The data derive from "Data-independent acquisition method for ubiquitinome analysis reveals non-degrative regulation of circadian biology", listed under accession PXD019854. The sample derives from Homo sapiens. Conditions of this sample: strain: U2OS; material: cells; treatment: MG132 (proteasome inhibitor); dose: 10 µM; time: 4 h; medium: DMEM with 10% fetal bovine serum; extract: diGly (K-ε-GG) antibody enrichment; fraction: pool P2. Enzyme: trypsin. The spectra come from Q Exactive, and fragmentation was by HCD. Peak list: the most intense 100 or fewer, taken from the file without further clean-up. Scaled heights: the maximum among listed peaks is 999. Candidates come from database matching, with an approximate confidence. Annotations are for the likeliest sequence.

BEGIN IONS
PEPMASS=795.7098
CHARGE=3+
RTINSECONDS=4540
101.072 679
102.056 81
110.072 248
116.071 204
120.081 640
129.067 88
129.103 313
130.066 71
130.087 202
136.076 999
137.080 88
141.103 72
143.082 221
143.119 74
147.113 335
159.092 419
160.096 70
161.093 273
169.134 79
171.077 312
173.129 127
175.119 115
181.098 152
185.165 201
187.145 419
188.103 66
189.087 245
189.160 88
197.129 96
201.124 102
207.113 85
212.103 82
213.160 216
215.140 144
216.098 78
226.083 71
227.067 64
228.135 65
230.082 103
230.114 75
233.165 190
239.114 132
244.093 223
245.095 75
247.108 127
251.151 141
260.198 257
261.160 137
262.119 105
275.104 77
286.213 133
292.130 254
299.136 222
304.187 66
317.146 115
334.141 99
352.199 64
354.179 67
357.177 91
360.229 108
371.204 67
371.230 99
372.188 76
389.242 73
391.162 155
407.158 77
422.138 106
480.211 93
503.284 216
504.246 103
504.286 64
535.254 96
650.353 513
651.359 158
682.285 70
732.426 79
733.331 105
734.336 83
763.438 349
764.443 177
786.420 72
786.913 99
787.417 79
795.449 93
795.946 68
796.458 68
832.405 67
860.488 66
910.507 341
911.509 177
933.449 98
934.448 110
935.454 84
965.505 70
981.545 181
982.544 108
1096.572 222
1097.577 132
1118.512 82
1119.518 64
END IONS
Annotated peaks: y1 +K 147.113; y2 +L 260.198; y3 +E 389.242; y4 +N 503.284; y5 +F 650.353; y6 +L 763.438; y7 +F 910.507; y8 +A 981.545; y9 +D 1096.572; b2 +ST 189.087; b3 +Q 317.146; b4 +Y 480.211; y1-H2O 129.103; y1-NH3 130.087; y3-H2O 371.230; b2-H2O 171.077; b3-H2O 299.136; a2 161.093; int DAF 334.141; int NEL 357.177; int FNE 391.162; int YQD 407.158; int LFNE 504.246; int K[GG]EY 535.254; int YM[Oxidation]K[GG]E 682.285; immonium Q 101.072; immonium E 102.056; immonium F 120.081; immonium Y 136.076; immonium Y isotope 137.080; y4 isotope 504.286; y5 isotope 651.359; y6 isotope 764.443; y7 isotope 911.509; y8 isotope 982.544; y9 isotope 1097.577
Rank 1: STQYM[Oxidation]K[GG]EYQDAFLFNELK (prob. 99%)
Modifications: oxidation on M5 and a diglycine remnant of ubiquitin on K6
Calculated mass: 2384.0995 Da
Precursor error: +3.4 ppm
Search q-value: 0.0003
Taxon: Homo sapiens
Order not shown by the fragments: S1-T2, M5-Q9